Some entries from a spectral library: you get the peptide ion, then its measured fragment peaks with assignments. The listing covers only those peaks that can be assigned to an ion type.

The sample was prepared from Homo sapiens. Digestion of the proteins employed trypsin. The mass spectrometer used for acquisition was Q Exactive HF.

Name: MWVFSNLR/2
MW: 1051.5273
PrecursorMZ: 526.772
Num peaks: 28
86.097 45 imm L/I
87.056 1 imm N
104.053 52 imm M
120.081 6 imm F
159.092 15 imm W
175.119 10 y1
202.083 1 internal-SN
219.150 2 internal-VF-CO
247.145 1 internal-VF
258.161 9 internal-WV-CO
271.178 2 y2-NH3
286.156 3 internal-WV
288.204 2 y2
290.133 89 a2
318.128 51 b2
385.220 2 y3-NH3
402.249 2 y3
417.196 4 b3
452.739 3 y7-NH3²⁺
462.233 1 internal-FSNL
472.253 2 y4-NH3
489.279 16 y4
619.327 2 y5-NH3
636.348 66 y5
717.405 2 y6-H2O
718.397 2 y6-NH3
735.417 100 y6
921.496 16 y7
Confidence: confident